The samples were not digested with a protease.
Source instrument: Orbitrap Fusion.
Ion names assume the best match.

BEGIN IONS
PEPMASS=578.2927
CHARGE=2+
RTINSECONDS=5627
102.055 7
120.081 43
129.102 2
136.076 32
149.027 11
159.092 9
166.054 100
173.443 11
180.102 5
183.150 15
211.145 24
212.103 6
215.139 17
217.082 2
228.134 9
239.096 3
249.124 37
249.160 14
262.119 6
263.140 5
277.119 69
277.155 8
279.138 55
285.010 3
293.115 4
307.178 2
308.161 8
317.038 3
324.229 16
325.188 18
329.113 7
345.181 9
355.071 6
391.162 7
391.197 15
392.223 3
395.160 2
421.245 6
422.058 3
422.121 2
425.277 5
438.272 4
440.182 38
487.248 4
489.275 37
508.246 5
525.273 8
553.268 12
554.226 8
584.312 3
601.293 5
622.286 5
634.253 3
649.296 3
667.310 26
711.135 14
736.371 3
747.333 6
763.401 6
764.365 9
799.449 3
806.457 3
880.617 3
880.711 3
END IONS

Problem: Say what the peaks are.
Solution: 166.05 [y1 +M(+15.99)] | 279.14 [y2 +L] | 392.22 [y3 +L] | 489.28 [y4 +P] | 277.12 [b2 +FE] | 440.18 [b3 +Y] | 553.27 [b4 +I] | 667.31 [b5 +N] | 764.37 [b6 +P] | 215.14 [y2-CH4SO] | 425.28 [y4-CH4SO] | 649.30 [b5-H2O] | 747.33 [b6-NH3] | 249.12 [a2] | 525.27 [a4] | 736.37 [a6] | 183.15 [int. PL-CO] | 211.15 [int. PL] | 212.10 [int. NP] | 228.13 [int. IN] | 249.16 [int. YI-CO] | 277.16 [int. YI] | 293.12 [int. EY] | 324.23 [int. PLL] | 325.19 [int. INP] | 391.20 [int. YIN] | 438.27 [int. INPL] | 102.06 [immonium E] | 120.08 [immonium F] | 136.08 [immonium Y]

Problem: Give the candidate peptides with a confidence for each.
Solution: FEYINPLLM(+15.99)
Probability: 0.99

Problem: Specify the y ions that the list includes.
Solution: y1, y2, y3 and y4.

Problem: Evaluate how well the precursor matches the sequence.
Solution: The calculated m/z comes out at 578.2914, for an error of +2.3 ppm.

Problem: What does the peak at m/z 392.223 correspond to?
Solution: m/z 392.223 is identified as y3, representing the last 3 residues (LLM), charge 1+.